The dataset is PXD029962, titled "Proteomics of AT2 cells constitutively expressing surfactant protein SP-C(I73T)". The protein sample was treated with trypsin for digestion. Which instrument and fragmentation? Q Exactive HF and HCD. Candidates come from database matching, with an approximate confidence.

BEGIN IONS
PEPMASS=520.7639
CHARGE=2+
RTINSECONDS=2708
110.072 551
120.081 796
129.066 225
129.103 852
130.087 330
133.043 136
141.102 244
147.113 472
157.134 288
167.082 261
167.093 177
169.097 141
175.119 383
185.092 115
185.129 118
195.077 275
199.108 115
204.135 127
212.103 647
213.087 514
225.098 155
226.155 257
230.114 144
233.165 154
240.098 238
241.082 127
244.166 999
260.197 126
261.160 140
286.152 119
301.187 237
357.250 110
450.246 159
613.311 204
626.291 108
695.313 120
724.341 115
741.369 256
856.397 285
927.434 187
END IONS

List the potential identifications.
LADQYFQR
Certainty: confident, 99%
Also possible: none

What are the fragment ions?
{"Imm-F": 120.081, "a2": 157.134, "y1": 175.119, "b2": 185.129, "y2-NH3": 286.152, "y3": 450.246, "y4": 613.311, "y5-NH3": 724.341, "y5": 741.369, "y6": 856.397, "y7": 927.434}

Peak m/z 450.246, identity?
The ion at m/z 450.246 is y3, corresponding to the last 3 residues (FQR), charge 1+.

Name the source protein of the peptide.
Centrosomal protein POC5 (Poc5, Q9DBS8), residues 255 to 262.

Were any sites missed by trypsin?
No missed cleavages.